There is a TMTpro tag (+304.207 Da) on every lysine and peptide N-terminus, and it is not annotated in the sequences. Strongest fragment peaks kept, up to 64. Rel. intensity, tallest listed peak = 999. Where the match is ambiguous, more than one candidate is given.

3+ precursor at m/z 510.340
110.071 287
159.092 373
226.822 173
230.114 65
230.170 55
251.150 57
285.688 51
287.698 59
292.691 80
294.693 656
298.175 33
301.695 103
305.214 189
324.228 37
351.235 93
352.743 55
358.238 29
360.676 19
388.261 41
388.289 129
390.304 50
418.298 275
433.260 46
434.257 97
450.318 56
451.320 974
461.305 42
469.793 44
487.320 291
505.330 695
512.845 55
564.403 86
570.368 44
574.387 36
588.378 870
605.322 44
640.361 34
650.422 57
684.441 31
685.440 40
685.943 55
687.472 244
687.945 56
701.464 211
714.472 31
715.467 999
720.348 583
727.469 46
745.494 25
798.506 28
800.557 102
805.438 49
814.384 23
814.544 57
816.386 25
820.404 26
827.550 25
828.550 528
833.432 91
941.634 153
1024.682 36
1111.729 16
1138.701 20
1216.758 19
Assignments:
mz,ion
451.32,y1
588.38,y2
294.69,y2^2
701.46,y3
351.24,y3^2
814.54,y4
1024.68,y6
512.85,y6^2
418.30,b1
505.33,b2
715.47,b4
828.55,b5
941.63,b6
570.37,y2-18
684.44,y3-17
487.32,b2-18
390.30,a1
574.39,a3
687.47,a4
800.56,a5
251.15,int(IH)
298.18,int(SPL)
324.23,int(PLL)
110.07,immonium H
305.21,whole tag
Possible sequences: {"LSPLLIHK": "75%", "ISPLLIHK": "25%"}
The I/L forms fit the peaks equally well.
Precursor neutral mass: 1527.998 Da

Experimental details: In terms of species, the sample is from Bdellovibrio bacteriovorus HD100. Experimental condition: strain: HD100 and K-12 MG1655; material: cell pellet; genotype: wild type; medium: Ca/HEPES buffer. Enzymatic digestion was performed using trypsin. The instrument was Orbitrap Fusion Lumos.